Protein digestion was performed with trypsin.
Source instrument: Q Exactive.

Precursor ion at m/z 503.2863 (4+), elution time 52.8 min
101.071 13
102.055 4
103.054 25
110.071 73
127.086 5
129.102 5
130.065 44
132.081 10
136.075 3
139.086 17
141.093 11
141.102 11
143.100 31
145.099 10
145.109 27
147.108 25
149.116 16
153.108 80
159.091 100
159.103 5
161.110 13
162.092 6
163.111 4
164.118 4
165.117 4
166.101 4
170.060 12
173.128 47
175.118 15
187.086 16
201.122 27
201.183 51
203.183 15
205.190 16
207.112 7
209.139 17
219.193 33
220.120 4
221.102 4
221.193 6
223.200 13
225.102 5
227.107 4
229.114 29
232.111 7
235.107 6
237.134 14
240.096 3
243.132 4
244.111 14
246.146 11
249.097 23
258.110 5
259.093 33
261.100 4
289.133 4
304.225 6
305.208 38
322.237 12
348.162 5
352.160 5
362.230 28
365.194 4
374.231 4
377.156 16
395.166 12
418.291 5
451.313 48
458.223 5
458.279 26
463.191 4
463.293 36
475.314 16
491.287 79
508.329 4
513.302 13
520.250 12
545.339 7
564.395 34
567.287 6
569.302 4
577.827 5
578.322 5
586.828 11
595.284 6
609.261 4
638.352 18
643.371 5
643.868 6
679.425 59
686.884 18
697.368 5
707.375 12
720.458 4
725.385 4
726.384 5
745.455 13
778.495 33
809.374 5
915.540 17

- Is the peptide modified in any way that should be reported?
  Yes, the following: an iTRAQ 8-plex tag on the N-terminus and an iTRAQ 8-plex tag on K11.

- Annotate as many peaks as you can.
  451.313 y1; 564.395 y2; 679.425 y3; 778.495 y4; 915.540 y5; 458.279 y5 2+; 586.828 y7 2+; 643.371 y8 2+; 686.884 y9 2+; 491.287 b1; 638.352 b2; 725.385 b3; 513.302 y6-H2O 2+; 577.827 y7-H2O 2+; 578.322 y7-NH3 2+; 707.375 b3-H2O; 463.293 a1; 352.160 int. HVD; 377.156 int. EQH-H2O; 395.166 int. EQH; 458.223 int. SLEQ; 101.071 immonium Q; 102.055 immonium E; 110.071 immonium H; 159.091 immonium W; 305.208 cleaved tag; 643.868 y8 2+ M+1

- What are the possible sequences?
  {"[iTRAQ8plex]-WFSLEQHVDLK[iTRAQ8plex]": "near certain"}

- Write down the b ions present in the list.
  b1, b2 and b3.

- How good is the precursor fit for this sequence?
  Calc. m/z 503.2872, error -1.7 ppm.

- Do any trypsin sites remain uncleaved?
  No missed cleavages.

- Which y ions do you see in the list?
  y1, y2, y3, y4, y5, y7, y8 and y9.